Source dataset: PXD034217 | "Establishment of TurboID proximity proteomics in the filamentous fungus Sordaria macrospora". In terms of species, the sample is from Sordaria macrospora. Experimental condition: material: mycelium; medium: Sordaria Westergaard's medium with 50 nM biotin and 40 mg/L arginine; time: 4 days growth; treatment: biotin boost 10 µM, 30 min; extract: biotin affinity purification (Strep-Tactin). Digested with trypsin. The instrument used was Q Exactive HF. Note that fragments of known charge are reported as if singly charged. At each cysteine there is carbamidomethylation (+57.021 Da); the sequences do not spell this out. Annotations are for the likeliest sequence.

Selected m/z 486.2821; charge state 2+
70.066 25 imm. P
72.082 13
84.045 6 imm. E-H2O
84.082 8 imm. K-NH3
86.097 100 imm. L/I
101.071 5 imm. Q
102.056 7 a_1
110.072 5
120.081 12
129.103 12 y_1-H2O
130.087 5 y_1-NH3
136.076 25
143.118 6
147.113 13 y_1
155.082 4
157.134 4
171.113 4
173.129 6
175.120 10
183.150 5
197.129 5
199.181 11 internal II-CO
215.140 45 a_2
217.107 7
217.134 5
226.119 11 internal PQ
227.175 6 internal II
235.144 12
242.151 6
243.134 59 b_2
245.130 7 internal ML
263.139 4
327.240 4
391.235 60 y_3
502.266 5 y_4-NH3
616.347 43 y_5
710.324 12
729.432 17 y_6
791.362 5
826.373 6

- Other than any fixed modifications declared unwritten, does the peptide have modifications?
  Modifications to report: none.

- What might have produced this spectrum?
  EIIPQMLK
Confidence in the match: 95%
Lower-ranked matches: none close